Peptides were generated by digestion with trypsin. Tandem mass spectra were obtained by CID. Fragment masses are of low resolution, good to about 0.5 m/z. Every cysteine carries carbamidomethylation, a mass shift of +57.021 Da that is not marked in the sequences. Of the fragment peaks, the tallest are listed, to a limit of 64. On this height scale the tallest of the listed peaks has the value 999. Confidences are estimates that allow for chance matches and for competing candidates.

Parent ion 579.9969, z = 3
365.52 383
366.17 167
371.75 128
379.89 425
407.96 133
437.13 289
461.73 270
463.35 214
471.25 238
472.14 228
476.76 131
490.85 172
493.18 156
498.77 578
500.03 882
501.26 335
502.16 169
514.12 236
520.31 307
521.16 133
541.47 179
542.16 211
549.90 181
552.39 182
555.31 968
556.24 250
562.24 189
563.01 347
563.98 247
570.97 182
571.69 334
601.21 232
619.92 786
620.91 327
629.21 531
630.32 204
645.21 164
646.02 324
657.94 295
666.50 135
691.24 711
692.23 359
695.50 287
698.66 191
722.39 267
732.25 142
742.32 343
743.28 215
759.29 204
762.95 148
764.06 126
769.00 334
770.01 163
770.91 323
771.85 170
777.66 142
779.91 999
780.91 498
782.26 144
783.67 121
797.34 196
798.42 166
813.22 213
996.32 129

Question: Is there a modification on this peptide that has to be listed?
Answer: None to report.

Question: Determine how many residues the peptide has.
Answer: 15 residues in total.

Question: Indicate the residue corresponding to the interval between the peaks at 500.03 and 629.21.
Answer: Between the peaks lies a gap of 129.18, matching glutamate (E), for which the residue mass is 129.04.

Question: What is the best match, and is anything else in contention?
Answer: AIKEELLQAIEPLDR, probability 99%

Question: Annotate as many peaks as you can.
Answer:
* 463.35 = b8++
* 471.25 = y8++
* 498.77 = b9++
* 500.03 = y4+
* 555.31 = b10++
* 619.92 = b11++
* 629.21 = y5+
* 630.32 = y5+ iso1
* 742.32 = y6+
* 743.28 = y6+ iso1
* 777.66 = y13++
* 782.26 = b14++
* 797.34 = b7+
* 813.22 = y7+

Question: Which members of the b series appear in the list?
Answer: b7, b8, b9, b10, b11 and b14.

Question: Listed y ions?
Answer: y4, y5, y6, y7, y8 and y13.

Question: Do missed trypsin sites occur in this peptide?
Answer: missed=1; after K3.